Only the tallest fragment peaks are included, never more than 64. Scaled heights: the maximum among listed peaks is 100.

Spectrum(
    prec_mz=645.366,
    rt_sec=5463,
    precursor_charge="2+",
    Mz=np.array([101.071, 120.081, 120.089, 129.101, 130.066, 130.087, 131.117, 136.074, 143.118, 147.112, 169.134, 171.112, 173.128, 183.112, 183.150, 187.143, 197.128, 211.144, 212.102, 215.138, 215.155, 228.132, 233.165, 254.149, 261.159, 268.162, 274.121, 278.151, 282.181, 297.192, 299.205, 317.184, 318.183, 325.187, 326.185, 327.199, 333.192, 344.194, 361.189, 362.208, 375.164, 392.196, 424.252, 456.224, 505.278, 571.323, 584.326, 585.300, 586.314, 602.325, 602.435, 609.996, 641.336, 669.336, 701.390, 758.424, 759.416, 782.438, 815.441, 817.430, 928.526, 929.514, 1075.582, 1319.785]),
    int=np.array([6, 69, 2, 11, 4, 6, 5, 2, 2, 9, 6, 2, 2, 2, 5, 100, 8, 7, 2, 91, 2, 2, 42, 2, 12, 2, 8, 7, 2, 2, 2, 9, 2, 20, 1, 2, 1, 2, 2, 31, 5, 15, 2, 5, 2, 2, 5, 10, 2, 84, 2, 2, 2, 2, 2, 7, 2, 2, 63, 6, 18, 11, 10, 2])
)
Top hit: TLFIGGVPLNMK (prob. 0.99)
Backbone bonds with an ion: 10 of 11; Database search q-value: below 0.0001; From protein: Protein NRD1 (NRD1, P53617); Protein positions: 340-351; Taxon: Saccharomyces cerevisiae; Observed mass: 1288.717 Da
Ion assignments: 187.14 a_2; 215.14 b_2; 602.33 y_5; 120.08 imm. F; 815.44 y_8; 233.17 internal-LF-CO; 362.21 b_3; 325.19 internal-PLN; 928.53 y_9; 392.20 y_3; 261.16 internal-LF; 129.10 y_1-H2O; 1075.58 y_10; 585.30 y_5-NH3; 147.11 y_1; 197.13 b_2-H2O; 758.42 y_7; 211.14 internal-PL; 278.15 y_2; 130.09 y_1-NH3; 375.16 y_3-NH3; 183.15 internal-PL-CO; 456.22 internal-PLNM; 143.12 internal-IG-CO; 254.15 internal-GVP; 505.28 y_4; 318.18 internal-FIG; 228.13 internal-LN; 327.20 internal-IGGV; 424.25 internal-VPLN; 701.39 y_6; 344.19 b_3-H2O; 571.32 b_6-H2O; 171.11 internal-IG

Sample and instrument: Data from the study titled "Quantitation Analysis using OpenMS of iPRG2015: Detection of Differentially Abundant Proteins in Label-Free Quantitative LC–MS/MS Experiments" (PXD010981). The sample material stems from Saccharomyces cerevisiae. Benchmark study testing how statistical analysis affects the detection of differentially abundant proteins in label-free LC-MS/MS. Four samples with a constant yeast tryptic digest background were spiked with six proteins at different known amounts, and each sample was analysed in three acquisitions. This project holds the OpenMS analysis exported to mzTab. Experimental condition: strain: S288c (ATCC 204508); material: tryptic digest of whole cells with spiked-in protein digests; spike-in mixture: sample 1. Digestion: trypsin. The peptide ions were fragmented by HCD; the mass spectrometer was Q Exactive.